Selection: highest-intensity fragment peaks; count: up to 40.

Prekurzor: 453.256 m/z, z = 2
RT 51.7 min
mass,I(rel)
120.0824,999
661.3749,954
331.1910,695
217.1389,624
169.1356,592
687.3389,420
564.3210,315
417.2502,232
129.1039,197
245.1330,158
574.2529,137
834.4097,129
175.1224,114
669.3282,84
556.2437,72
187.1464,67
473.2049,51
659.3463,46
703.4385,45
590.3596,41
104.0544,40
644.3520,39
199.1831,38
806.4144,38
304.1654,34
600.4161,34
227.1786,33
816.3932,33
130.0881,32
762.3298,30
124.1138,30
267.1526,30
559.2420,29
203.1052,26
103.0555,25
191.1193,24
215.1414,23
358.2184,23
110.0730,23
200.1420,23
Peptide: LMPFLER [high, 99%]
Formula: C42H68N10O10S | Share of listed intensity explained: 64% | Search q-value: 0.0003 | Source protein: DNA-directed RNA polymerase subunit beta (rpoB, A0A9Q3SW08) | Position in protein: 324-330 | Residues the ladder does not order: L1-M2
Assigned peaks: imm M = 104.0544, imm F = 120.0824, y1 = 175.1224, a2 = 217.1389, b2 = 245.1330, y2 = 304.1654, y5^2 = 331.1910, internal-PFL = 358.2184, y3 = 417.2502, y4 = 564.3210, y5-17 = 644.3520, y5 = 661.3749

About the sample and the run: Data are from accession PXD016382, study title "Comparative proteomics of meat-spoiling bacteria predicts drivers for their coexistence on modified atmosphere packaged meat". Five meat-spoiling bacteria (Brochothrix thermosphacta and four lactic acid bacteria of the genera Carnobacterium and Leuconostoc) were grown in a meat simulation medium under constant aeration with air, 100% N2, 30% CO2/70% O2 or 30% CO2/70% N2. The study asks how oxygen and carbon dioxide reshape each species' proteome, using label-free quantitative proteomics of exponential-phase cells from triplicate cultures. Experimental condition: material: bacterial cells; medium: meat simulation medium; time: exponential growth phase. The peptides result from digestion with trypsin. Fragmentation by HCD; spectra measured on Q Exactive HF-X.